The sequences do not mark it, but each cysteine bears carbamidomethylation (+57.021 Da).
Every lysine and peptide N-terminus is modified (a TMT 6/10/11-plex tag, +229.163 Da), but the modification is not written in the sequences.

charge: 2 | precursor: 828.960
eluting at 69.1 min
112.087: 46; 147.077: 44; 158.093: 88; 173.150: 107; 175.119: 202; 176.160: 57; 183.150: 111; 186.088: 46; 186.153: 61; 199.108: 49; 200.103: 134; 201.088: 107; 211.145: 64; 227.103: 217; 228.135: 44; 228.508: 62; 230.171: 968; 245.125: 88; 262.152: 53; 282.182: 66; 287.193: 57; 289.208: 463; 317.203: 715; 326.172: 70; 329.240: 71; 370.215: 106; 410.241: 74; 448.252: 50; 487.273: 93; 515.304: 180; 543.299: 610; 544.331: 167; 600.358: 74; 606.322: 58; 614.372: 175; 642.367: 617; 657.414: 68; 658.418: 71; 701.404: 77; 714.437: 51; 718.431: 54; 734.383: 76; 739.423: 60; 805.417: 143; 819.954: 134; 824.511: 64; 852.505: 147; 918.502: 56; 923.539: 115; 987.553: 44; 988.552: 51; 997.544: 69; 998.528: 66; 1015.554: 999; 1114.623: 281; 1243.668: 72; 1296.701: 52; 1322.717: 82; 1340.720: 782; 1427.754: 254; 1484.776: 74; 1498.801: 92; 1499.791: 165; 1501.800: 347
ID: SPEVPIAQGTSVSR
Chance of being right: 99%
Runners-up: none
Mods: only the fixed ones
Chemical formula: C68[13C]4H122N19[15N]O24
Calculated monoisotopic mass: 1655.9045 Da
Backbone bonds with an ion: 12 of 13
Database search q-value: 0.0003
Taxon: Saccharomyces cerevisiae
Measured neutral mass: 1655.905 Da
Order not fixed by the main ion series: G9-T10
Peaks accounted for: 112.087 R-17 immonium; 158.093 y1-17; 175.119 y1; 183.150 internal PI-28; 186.088 internal QG; 199.108 internal PE-28; 200.103 internal AQ; 211.145 internal PI; 227.103 internal PE; 230.171 intact tag; 245.125 y2-17; 262.152 y2; 282.182 internal PIA; 289.208 a1; 317.203 b1; 326.172 internal PEV; 410.241 internal PIAQ; 448.252 y4; 515.304 a3; 543.299 b3; 606.322 y6; 614.372 a4; 642.367 b4; 734.383 y7; 739.423 b5; 805.417 y8; 819.954 parent-18^2; 824.511 a6; 852.505 b6; 918.502 y9; 923.539 b7; 997.544 y10-18; 998.528 y10-17; 1015.554 y10; 1114.623 y11; 1243.668 y12; 1296.701 b11; 1322.717 y13-18; 1340.720 y13

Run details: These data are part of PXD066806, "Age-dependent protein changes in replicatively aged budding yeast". The sample is from Saccharomyces cerevisiae. Digestion: trypsin. Instrument: Q Exactive.